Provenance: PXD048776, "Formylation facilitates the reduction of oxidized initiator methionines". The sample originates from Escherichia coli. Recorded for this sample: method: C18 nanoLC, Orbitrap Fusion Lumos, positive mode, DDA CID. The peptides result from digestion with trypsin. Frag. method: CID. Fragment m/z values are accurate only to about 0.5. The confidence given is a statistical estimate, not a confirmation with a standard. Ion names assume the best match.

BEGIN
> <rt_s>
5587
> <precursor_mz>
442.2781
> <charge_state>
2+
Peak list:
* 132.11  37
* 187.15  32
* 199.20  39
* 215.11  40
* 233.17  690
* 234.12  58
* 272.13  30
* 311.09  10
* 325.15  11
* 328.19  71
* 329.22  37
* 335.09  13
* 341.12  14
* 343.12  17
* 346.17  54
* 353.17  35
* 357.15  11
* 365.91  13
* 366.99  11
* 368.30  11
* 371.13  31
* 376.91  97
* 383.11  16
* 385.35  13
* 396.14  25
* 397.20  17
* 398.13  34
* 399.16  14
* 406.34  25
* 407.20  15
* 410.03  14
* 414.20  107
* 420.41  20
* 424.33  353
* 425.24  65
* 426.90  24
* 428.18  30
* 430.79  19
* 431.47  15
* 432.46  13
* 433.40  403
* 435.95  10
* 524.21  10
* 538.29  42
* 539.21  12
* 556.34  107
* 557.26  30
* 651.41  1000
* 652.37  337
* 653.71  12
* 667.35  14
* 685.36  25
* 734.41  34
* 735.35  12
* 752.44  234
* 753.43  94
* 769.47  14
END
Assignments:
* 132.11 = y1+ +L
* 233.17 = y2+ +T
* 346.17 = y3+ +I
* 556.34 = y5+ +PL
* 685.36 = y6+ +E
* 199.20 = b2+ +VV
* 425.24 = b4+ +EP
* 538.29 = b5+ +L
* 651.41 = b6+ +I
* 752.44 = b7+ +T
* 215.11 = y2-H2O+
* 734.41 = b7-H2O+
* 433.40 = parent-H2O++
* 539.21 = b5+ iso1
* 557.26 = y5+ iso1
* 652.37 = b6+ iso1
* 735.35 = b7-H2O+ iso1
* 753.43 = b7+ iso1
Sequence: VVEPLITL (prob. 99%)
PTMs: none; Explained intensity: 71%; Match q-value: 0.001; From protein: Large ribosomal subunit protein bL17 (rplQ, P0AG46); Location: 47-54; Species: Escherichia coli; Specificity: one end was not made by the enzyme